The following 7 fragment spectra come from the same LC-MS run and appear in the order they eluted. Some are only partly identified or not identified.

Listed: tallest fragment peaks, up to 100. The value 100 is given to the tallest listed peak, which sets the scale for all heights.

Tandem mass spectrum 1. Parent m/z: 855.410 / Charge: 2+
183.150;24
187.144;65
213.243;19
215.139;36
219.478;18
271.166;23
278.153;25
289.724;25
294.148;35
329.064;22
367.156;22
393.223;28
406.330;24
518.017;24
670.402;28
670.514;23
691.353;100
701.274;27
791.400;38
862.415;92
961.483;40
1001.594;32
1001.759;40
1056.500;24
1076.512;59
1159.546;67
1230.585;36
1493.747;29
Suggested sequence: unidentified
Several fragments fit a peptide of similar m/z: TLTTAM(ox)DVGNPSNFAR, charge 2, m/z 855.91; its peaks: 215.139: b2 | 393.223: y3 | 691.353: y6 | 862.415: y8 | 961.483: y9 | 1076.512: y10

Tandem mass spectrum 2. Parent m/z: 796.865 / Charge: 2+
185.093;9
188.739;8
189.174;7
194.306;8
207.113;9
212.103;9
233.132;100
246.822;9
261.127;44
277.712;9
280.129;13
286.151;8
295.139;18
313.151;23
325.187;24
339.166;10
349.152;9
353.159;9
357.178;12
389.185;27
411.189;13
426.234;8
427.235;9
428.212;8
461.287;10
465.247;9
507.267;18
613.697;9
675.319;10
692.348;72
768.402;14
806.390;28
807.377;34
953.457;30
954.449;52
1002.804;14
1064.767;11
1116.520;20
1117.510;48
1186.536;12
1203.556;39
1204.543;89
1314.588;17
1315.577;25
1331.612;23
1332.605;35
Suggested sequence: no peptide assigned
Several fragments fit a peptide of similar m/z: M(ox)LQSYFNGQGFQR, charge 2, m/z 796.37; its peaks: 261.127: b2 | 389.185: b3 | 507.267: y4 | 692.348: y6 | 806.390: y7 | 953.457: y8 | 1116.520: y9 | 1203.556: y10 | 1331.612: y11

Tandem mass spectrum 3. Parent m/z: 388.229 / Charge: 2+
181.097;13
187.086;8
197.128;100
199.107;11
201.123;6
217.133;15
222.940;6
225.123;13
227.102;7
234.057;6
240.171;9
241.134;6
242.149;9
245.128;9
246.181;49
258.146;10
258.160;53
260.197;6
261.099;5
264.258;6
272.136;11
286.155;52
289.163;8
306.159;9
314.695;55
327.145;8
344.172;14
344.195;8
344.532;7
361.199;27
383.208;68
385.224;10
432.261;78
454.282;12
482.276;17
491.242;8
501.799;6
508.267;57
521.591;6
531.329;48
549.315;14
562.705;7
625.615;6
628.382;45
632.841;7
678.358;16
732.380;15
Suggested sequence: unidentified

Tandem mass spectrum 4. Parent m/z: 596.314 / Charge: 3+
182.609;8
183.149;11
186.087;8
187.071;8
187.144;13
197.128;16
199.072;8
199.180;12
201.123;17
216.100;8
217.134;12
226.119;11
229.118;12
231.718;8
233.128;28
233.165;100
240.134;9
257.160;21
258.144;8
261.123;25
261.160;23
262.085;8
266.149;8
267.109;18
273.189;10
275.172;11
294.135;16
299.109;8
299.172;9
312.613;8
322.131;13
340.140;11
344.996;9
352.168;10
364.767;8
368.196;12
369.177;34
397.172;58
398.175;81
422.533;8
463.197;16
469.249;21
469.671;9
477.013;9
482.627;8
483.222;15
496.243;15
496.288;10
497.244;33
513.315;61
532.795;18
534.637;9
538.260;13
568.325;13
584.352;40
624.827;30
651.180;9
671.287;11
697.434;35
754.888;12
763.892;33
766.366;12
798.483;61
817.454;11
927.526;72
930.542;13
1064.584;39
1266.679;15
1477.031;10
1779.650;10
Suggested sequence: no reliable match

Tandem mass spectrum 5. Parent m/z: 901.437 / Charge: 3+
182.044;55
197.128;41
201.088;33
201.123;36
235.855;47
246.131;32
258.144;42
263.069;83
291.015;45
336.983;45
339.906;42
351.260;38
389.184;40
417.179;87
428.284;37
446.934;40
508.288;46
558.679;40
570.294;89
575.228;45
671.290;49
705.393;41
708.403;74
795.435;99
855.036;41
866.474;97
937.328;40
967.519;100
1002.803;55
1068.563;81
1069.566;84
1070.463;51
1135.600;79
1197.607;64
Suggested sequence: no confident match
Several fragments fit a peptide of similar m/z: DM(ox)QEDKPPLFDTAETTASSLSVFR, charge 3, m/z 901.10; its peaks: 263.069: b2 | 508.288: y4 | 708.403: y6 | 795.435: y7 | 866.474: y8 | 967.519: y9 | 1068.563: y10 | 1197.607: y11

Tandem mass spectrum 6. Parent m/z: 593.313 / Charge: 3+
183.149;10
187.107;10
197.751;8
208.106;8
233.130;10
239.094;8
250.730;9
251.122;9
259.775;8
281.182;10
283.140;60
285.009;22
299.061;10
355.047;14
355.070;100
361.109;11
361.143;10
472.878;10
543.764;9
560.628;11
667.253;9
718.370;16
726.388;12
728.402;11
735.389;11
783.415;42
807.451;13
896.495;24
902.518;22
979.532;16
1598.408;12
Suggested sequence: WAIHNIM(ox)LGLRYQF, strong, 90%
Peak assignments: 718.370: b6-NH3 | 726.388: y5 | 735.389: b6 | 783.415: y6 | 896.495: y7 | 979.532: y8-CH4SO

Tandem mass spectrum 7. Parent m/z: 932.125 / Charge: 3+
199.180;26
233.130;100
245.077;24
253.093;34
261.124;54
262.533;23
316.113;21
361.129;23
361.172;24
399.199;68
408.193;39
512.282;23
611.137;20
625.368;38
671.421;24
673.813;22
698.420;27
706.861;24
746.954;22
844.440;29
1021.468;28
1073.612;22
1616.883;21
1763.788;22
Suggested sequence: no peptide assigned

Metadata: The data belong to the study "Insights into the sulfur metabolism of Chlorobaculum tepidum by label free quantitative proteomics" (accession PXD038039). Species sampled: Chlorobaculum tepidum TLS. Conditions of this sample: material: whole cell lysate; time: 40 hours post incubation. Proteins were digested with trypsin. Acquired with HCD fragmentation.